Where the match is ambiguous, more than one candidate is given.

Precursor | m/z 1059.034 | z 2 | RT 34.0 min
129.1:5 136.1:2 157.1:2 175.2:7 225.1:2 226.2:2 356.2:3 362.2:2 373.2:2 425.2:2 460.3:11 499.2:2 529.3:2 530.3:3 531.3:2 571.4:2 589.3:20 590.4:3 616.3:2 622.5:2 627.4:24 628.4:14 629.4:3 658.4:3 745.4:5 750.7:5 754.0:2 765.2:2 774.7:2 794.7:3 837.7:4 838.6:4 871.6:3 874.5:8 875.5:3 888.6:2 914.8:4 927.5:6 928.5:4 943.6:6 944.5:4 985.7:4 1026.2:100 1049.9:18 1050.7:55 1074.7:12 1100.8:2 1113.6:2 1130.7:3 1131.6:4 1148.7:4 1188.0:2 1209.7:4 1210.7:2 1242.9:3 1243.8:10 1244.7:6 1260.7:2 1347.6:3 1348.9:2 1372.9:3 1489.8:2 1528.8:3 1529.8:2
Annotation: a1 129.1; Y immonium 136.1; y1 175.2; y3-NH3 356.2; y3 373.2; y4 460.3; y5 589.3; y5 iso1 590.4; y8 874.5; y8 iso1 875.5; b8-NH3 927.5; b8 944.5; precursor-H2O^2 1049.9; b11 1243.8; b11 iso1 1244.7; y12 1260.7; b14 1528.8; b14 iso1 1529.8
Interpretation: RISHSLYSGIEGLDESPTR, probability 90%
PTMs: none
Elemental formula: C90H145N27O32
Calculated monoisotopic mass: 2116.0549 Da
Matched intensity: 26%
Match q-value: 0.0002
Protein: Partitioning defective 3 homolog (Pard3, Q99NH2)
Residues: 713-731
Neutral mass: 2116.053 Da

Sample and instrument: Species sampled: Mus musculus. Sample conditions: strain: TX1072 female embryonic stem cell line or derived clone; material: embryonic stem cell nuclear extract; extract: anti-FLAG immunoprecipitation, on-bead digest. Digestion enzyme: trypsin. Peptides were fragmented with HCD and the spectra were recorded on Orbitrap Fusion. Fragments were measured at unit resolution, so match them within 0.5 m/z.